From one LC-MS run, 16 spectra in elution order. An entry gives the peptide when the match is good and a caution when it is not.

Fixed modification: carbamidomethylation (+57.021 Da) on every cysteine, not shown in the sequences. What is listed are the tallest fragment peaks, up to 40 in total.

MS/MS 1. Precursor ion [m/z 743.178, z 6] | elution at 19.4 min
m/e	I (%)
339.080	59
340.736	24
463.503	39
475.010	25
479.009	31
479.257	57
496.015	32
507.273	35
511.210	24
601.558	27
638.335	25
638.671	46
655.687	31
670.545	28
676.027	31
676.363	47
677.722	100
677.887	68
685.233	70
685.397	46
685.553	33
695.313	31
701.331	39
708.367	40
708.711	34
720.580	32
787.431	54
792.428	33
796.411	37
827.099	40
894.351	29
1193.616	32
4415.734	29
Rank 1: no confident match

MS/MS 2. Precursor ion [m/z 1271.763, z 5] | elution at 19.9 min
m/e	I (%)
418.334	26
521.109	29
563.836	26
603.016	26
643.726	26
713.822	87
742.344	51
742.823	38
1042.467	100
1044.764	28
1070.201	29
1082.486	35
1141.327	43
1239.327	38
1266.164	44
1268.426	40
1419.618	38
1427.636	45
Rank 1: none found

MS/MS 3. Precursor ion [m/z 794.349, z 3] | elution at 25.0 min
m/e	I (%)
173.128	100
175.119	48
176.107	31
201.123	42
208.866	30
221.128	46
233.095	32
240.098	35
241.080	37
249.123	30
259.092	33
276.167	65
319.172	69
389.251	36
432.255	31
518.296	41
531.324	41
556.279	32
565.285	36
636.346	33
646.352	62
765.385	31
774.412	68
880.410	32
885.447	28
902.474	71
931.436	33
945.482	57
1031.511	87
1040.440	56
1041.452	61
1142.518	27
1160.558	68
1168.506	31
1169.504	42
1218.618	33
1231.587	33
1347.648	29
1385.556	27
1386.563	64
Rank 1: FTVEYDTPTGKPTHSIDNEDD, probability 30%
Assigned peaks: 221.128 -> a2, 249.123 -> b2

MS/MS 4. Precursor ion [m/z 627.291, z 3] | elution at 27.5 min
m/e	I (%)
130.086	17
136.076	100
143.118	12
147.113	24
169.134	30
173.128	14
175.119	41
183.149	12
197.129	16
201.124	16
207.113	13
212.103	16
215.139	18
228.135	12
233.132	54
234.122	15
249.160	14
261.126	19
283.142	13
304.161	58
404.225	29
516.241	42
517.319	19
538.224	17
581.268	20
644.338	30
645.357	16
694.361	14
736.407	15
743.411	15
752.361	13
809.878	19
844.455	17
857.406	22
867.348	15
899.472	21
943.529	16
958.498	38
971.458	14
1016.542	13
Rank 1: not identified

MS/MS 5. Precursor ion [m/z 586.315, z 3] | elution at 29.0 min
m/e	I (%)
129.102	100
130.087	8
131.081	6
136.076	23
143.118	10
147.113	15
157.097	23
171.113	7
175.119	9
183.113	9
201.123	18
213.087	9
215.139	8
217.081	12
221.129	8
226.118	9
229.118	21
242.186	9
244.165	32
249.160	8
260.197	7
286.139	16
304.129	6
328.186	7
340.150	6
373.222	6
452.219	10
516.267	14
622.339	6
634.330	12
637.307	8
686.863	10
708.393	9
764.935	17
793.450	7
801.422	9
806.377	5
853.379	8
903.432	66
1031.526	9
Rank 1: none found

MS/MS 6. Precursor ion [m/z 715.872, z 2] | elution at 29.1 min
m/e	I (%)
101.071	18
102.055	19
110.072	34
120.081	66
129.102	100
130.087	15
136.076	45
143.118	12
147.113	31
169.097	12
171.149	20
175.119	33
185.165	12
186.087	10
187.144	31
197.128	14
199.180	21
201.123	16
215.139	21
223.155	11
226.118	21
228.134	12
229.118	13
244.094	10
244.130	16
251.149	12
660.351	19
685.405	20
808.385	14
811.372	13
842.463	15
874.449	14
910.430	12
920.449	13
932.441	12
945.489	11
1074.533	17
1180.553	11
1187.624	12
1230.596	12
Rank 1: TLDQVNEELLEK, probability 75%
Assigned peaks: 101.071 -> imm. Q, 102.055 -> imm. E, 129.102 -> y1-H2O, 130.087 -> y1-NH3, 147.113 -> y1, 187.144 -> a2, 197.128 -> b2-H2O, 215.139 -> b2, 874.449 -> y7

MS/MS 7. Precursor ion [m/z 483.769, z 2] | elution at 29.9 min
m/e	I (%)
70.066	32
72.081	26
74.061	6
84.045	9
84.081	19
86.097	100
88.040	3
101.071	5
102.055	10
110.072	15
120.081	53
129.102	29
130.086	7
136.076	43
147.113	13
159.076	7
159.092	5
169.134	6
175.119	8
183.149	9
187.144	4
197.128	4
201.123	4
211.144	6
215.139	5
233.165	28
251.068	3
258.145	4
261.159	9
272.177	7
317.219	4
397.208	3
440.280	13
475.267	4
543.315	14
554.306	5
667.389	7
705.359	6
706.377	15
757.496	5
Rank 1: FLYPEGIK, probability 65%
Assigned peaks: 70.066 -> imm. P, 84.045 -> imm. E-H2O, 84.081 -> imm. K-NH3, 86.097 -> imm. L/I, 102.055 -> imm. E, 120.081 -> imm. F, 129.102 -> y1-H2O, 130.086 -> y1-NH3, 136.076 -> imm. Y, 147.113 -> y1, 233.165 -> a2, 261.159 -> b2, 317.219 -> y3, 397.208 -> internal PEGI, 543.315 -> y5, 706.377 -> y6

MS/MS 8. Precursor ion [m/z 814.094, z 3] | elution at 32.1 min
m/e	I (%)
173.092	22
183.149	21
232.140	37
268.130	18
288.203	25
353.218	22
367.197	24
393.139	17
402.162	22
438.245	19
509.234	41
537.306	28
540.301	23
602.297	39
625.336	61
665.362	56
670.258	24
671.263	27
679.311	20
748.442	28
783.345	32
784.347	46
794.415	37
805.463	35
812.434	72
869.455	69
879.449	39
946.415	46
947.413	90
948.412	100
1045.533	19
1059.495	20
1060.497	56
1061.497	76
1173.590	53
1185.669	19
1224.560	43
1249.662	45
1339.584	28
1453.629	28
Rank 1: unknown

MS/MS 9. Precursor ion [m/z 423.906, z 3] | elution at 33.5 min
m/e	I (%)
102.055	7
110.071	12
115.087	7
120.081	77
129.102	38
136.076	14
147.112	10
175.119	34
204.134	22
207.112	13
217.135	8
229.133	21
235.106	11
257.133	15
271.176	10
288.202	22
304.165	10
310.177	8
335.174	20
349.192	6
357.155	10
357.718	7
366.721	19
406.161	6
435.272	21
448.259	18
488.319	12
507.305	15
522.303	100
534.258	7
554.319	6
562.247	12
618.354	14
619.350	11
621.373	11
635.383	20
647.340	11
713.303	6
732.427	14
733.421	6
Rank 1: YKFNVGIIMGK, probability 95%
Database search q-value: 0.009
Assigned peaks: 120.081 -> imm. F, 129.102 -> y1-H2O, 136.076 -> imm. Y, 147.112 -> y1, 204.134 -> y2, 335.174 -> y3, 448.259 -> y4

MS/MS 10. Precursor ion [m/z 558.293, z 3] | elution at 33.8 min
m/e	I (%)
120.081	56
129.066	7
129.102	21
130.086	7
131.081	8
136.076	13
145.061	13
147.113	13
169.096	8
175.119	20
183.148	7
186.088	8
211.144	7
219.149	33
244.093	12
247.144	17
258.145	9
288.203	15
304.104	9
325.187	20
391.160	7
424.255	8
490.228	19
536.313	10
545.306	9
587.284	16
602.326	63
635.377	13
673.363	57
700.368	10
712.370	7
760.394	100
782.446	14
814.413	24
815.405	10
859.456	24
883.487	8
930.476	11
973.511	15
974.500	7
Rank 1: unidentified

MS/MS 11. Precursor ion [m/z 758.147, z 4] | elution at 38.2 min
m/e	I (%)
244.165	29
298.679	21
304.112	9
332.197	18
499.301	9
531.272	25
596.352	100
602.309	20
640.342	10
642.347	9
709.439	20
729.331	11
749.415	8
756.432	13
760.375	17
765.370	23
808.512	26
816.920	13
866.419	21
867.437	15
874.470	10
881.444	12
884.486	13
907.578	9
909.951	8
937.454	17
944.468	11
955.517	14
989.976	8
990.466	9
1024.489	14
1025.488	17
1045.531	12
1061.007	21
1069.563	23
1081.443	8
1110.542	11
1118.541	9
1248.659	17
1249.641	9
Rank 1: none found

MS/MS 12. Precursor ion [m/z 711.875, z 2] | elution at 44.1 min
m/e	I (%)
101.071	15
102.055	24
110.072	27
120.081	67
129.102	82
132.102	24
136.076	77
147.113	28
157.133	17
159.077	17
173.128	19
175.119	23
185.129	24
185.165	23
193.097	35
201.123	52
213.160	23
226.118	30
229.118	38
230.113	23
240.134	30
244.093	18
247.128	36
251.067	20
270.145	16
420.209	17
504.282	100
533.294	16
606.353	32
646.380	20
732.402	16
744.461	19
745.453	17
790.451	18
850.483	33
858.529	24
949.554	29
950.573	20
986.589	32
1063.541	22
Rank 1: ASVEDPHTLLLDL, probability 70%
Assigned peaks: 102.055 -> imm. E, 110.072 -> imm. H, 132.102 -> y1, 159.077 -> b2, 229.118 -> y2-H2O, 240.134 -> b3-H2O, 247.128 -> y2, 1063.541 -> b10

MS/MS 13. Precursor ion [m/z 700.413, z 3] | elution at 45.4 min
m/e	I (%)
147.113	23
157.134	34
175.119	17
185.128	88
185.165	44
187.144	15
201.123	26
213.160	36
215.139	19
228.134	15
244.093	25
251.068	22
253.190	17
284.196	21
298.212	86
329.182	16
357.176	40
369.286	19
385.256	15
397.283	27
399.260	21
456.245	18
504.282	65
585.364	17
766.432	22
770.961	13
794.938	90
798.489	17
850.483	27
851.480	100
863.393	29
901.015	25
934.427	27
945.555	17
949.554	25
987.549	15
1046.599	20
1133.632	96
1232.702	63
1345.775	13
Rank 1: no reliable match
A peptide near this m/z would explain some peaks: LALVLGGEIVSTFGRPELVK, charge 3, m/z 700.08; its peaks: 147.113 -> y1, 185.128 -> b2, 298.212 -> b3, 397.283 -> b4, 585.364 -> y5, 798.489 -> y7, 945.555 -> y8, 1046.599 -> y9, 1133.632 -> y10, 1232.702 -> y11, 1345.775 -> y12

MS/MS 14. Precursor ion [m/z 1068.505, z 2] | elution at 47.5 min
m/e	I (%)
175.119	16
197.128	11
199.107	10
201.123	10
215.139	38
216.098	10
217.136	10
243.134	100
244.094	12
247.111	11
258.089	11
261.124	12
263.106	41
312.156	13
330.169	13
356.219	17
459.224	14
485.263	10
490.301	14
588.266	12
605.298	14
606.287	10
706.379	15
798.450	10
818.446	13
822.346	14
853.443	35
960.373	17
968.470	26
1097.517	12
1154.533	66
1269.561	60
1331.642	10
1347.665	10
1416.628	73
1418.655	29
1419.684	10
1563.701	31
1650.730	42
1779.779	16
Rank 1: no confident match
A peptide near this m/z would explain some peaks: IEIESFFDGEDFSETLTR, charge 2, m/z 1067.99; its peaks: 175.119 -> y1, 243.134 -> b2, 356.219 -> b3, 485.263 -> b4, 490.301 -> y4, 853.443 -> y7, 968.470 -> y8, 1097.517 -> y9, 1154.533 -> y10, 1269.561 -> y11, 1416.628 -> y12, 1563.701 -> y13, 1650.730 -> y14, 1779.779 -> y15

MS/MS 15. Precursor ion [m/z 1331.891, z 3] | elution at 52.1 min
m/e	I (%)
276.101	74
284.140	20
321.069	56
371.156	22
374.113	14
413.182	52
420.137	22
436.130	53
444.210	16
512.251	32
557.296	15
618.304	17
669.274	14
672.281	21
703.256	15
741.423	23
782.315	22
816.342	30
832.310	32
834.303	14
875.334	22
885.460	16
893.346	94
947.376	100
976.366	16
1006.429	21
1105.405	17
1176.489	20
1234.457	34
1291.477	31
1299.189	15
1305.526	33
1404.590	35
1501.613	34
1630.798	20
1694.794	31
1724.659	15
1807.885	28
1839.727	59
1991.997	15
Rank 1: no peptide assigned

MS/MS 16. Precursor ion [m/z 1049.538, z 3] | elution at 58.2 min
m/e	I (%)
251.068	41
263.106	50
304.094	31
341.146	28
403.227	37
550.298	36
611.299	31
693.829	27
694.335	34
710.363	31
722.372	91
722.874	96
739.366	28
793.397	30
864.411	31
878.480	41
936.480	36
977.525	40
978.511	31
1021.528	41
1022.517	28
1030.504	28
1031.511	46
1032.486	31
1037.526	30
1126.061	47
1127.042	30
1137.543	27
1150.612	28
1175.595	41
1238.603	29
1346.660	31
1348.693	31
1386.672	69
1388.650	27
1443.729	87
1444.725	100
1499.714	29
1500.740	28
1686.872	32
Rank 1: none found

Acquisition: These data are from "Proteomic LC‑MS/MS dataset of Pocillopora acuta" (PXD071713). The sample analysed here came from Pocillopora acuta. The study asks which coral proteins change at the onset of metamorphosis, from swimming planula to the metamorphosis-committed settler (stage 4). Pools of larvae from distinct brooding Pocillopora acuta parent colonies were sampled at both stages to consider maternal carry-over effects. Sample conditions: material: whole larvae (pool of 10); time: planula larva. The peptides come from proteins digested with trypsin. Fragmentation: HCD; instrument: Q Exactive HF.